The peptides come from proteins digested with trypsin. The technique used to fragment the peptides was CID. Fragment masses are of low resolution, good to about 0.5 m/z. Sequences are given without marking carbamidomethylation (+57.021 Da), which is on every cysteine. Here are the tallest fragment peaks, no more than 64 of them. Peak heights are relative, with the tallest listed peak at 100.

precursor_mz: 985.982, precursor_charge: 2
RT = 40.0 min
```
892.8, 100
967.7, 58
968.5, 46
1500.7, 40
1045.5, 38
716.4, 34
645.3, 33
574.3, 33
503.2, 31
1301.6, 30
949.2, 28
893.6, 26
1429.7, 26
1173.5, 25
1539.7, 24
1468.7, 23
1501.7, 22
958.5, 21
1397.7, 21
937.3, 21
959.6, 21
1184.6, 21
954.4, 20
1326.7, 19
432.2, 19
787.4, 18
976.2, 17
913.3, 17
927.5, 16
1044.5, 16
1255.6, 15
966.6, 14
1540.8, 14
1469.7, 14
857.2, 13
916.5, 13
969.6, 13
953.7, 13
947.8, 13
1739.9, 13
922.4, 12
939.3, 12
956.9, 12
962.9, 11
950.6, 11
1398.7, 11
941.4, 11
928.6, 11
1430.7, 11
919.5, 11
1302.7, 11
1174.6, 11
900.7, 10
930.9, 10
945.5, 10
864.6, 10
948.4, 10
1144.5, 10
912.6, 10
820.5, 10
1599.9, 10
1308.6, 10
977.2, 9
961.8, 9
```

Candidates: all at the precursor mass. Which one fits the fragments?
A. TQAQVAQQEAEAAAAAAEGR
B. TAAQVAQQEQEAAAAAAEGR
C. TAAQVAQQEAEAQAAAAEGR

Answer: B
Looking at matched b and y ions, we get 14 for A, 22 for B and 17 for C.

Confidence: secure, 99%
Peak labels:
* 432.2 = y4
* 503.2 = y5
* 574.3 = y6
* 645.3 = y7
* 716.4 = y8
* 787.4 = y9
* 864.6 = y17²⁺
* 916.5 = y10
* 927.5 = b9
* 928.6 = b9 13C
* 1044.5 = y11
* 1173.5 = y12
* 1174.6 = y12 13C
* 1184.6 = b11
* 1255.6 = b12
* 1301.6 = y13
* 1302.7 = y13 13C
* 1308.6 = b13-H2O
* 1326.7 = b13
* 1397.7 = b14
* 1398.7 = b14 13C
* 1429.7 = y14
* 1430.7 = y14 13C
* 1468.7 = b15
* 1469.7 = b15 13C
* 1500.7 = y15
* 1501.7 = y15 13C
* 1539.7 = b16
* 1540.8 = b16 13C
* 1599.9 = y16
* 1739.9 = b18